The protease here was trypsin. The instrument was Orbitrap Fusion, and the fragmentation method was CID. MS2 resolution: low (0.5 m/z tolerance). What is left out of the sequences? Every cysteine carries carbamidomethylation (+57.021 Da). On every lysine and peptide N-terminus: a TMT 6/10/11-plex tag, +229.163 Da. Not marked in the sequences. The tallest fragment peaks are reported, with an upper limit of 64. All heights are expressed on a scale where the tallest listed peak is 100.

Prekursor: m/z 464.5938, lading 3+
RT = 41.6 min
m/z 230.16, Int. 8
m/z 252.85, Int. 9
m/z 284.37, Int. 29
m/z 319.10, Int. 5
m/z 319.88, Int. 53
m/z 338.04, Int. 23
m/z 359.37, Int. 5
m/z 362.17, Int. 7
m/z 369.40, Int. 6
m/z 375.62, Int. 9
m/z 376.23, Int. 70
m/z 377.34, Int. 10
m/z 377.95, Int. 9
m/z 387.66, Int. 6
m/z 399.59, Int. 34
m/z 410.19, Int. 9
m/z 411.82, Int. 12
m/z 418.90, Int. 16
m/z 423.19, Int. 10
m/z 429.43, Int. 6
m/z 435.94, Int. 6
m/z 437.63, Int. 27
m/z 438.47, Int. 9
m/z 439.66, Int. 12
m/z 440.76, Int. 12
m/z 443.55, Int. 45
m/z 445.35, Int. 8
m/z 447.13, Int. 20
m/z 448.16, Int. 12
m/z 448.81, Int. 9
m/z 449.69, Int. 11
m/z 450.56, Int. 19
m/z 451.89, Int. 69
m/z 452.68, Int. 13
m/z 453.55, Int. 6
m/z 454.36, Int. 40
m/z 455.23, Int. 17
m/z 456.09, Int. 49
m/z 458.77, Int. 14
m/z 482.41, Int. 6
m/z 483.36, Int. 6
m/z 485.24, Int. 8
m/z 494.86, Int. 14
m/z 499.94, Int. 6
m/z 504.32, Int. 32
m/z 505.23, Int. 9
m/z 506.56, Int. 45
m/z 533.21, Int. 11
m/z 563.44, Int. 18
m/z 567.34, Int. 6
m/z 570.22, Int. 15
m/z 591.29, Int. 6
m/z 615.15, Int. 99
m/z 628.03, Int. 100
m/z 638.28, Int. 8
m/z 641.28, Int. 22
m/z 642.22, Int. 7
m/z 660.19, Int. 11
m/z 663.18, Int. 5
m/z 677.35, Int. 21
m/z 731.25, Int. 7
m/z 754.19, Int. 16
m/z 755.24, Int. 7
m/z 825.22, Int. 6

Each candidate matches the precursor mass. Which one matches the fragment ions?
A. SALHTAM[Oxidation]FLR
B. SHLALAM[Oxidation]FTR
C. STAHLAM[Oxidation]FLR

B
How many b and y ions match? 4 for A, 14 for B and 1 for C.

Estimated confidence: 0.99
Annotated peaks: 423.19: y3+ | 570.22: y4+ | 641.28: y5+ | 754.19: y6+ | 377.95: y6++ | 825.22: y7+ | 454.36: b2+ | 567.34: b3+ | 284.37: b3++ | 638.28: b4+ | 319.88: b4++ | 376.23: b5++ | 411.82: b6++ | 485.24: b7++ | 458.77: precursor-H2O+++ | 642.22: y5+ isotope | 755.24: y6+ isotope